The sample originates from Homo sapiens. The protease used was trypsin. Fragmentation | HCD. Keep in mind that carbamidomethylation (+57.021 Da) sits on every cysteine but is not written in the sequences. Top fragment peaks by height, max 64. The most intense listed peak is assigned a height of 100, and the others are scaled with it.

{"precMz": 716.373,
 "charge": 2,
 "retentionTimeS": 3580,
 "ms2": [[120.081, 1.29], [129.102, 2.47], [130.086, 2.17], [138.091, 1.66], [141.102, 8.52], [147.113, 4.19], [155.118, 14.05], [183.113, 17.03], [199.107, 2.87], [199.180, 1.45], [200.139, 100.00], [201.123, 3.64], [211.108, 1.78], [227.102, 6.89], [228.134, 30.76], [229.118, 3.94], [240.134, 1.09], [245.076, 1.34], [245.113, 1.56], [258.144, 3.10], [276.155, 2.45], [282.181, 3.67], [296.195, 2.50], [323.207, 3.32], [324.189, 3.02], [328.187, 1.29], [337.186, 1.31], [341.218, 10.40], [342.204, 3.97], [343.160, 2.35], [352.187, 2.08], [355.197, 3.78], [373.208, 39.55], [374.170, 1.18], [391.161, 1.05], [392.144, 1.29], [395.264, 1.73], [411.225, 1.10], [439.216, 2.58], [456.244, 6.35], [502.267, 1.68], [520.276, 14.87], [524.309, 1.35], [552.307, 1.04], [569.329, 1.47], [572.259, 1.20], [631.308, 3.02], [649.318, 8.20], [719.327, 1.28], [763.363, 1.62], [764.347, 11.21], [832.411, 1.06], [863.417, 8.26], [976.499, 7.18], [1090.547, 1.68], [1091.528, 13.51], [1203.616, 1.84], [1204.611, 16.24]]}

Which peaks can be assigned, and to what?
[(147.113, "y_1 +K"), (276.155, "y_2 +E"), (373.208, "y_3 +P"), (520.276, "y_4 +F"), (649.318, "y_5 +E"), (764.347, "y_6 +N(deam)"), (863.417, "y_7 +V"), (976.499, "y_8 +L"), (1091.528, "y_9 +D"), (1204.611, "y_10 +L"), (228.134, "b_2 +NI"), (341.218, "b_3 +L"), (456.244, "b_4 +D"), (569.329, "b_5 +L"), (129.102, "y_1-H2O"), (130.086, "y_1-NH3"), (258.144, "y_2-H2O"), (355.197, "y_3-H2O"), (502.267, "y_4-H2O"), (631.308, "y_5-H2O"), (211.108, "b_2-NH3"), (323.207, "b_3-H2O"), (324.189, "b_3-NH3"), (439.216, "b_4-NH3"), (552.307, "b_5-NH3"), (200.139, "a_2"), (199.107, "internal PE-CO"), (201.123, "internal LD-CO"), (227.102, "internal PE"), (229.118, "internal LD"), (245.076, "internal N(deam)E"), (328.187, "internal DLV"), (342.204, "internal ILD"), (374.170, "internal EFP"), (392.144, "internal N(deam)EF"), (120.081, "imm(F)")]

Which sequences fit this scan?
NILDLVN(deam)EFPEK (high)

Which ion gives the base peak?
The peak at m/z 200.139 is assigned to a_2, which represents the first 2 residues (NI), charge 1+, minus CO.

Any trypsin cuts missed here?
No missed sites.

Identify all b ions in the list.
b2, b3, b4 and b5.